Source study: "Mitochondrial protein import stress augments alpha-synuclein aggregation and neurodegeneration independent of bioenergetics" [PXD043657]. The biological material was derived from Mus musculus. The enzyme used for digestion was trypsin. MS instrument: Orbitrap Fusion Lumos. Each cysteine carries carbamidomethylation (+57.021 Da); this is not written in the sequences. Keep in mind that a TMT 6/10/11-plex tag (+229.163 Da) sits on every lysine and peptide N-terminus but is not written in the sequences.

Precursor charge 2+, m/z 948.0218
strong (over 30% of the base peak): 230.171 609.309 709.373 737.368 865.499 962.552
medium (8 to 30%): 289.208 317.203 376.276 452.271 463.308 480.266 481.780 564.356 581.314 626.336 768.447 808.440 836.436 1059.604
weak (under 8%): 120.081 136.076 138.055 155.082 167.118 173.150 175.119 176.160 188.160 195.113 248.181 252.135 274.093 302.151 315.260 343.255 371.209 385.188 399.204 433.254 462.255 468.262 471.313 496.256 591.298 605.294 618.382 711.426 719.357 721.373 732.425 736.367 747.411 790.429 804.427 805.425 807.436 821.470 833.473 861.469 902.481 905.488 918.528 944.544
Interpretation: SYEQVPPPGFTSK (near certain)
PTMs: only the fixed ones
Precursor error: +2.6 ppm
Bonds covered: 12 of 12
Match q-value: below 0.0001
From protein: Tight junction protein 1 (Tjp1, P39447)
Protein positions: 1197-1209
Precursor neutral mass: 1894.029 Da
Identified fragments: 120.08 imm F, 136.08 imm Y, 155.08 internal-PG, 167.12 internal-PP-CO, 195.11 internal-PP, 230.17 whole tag, 252.14 internal-PPG, 289.21 a1, 302.15 internal-PGF, 317.20 b1, 376.28 y1, 399.20 internal-PPGF, 433.25 y6(2+), 452.27 a2, 462.26 b2-H2O, 463.31 y2, 480.27 b2, 481.78 y7(2+), 496.26 internal-PPPGF, 564.36 y3, 581.31 a3, 591.30 b3-H2O, 609.31 b3, 709.37 a4, 711.43 y4, 719.36 b4-H2O, 737.37 b4, 768.45 y5, 808.44 a5, 836.44 b5, 865.50 y6, 944.54 y7-H2O, 962.55 y7, 1059.60 y8